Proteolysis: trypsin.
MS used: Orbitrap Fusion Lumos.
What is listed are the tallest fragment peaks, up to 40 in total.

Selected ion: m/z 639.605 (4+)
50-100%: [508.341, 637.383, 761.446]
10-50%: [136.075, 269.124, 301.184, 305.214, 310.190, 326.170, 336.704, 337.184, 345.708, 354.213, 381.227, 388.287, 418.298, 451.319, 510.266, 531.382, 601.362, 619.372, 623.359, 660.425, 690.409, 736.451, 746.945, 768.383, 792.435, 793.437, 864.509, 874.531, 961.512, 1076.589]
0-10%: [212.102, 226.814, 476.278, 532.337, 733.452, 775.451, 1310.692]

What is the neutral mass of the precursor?
2554.391 Da, which is the difference m/z − 1.00728 multiplied by 4.

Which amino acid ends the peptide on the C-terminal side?
Lysine, symbol K.

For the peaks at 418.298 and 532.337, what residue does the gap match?
The spacing comes out at 114.039. That corresponds to asparagine (N), residue mass 114.043.

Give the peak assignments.
451.319 = y1 +K[TMTpro]; 508.341 = y2 +G; 637.383 = y3 +E; 736.451 = y4 +V; 864.509 = y5 +Q; 623.359 = y9^2+; 418.298 = b1 +[TMTpro]-L; 532.337 = b2 +N; 619.372 = b3 +S; 690.409 = b4 +A; 761.446 = b5 +A; 874.531 = b6 +I; 1076.589 = b8 +SD; 1310.692 = b10 +YA; 310.190 = y3-H2O^2+; 601.362 = b3-H2O; 733.452 = a5; 212.102 = internal-PN; 269.124 = internal-PNG; 510.266 = internal-PNGLQ; 136.075 = imm Y; 305.214 = whole tag

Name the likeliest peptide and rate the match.
  [TMTpro]-LNSAAISDYAPNGLQVEGK[TMTpro], 0.99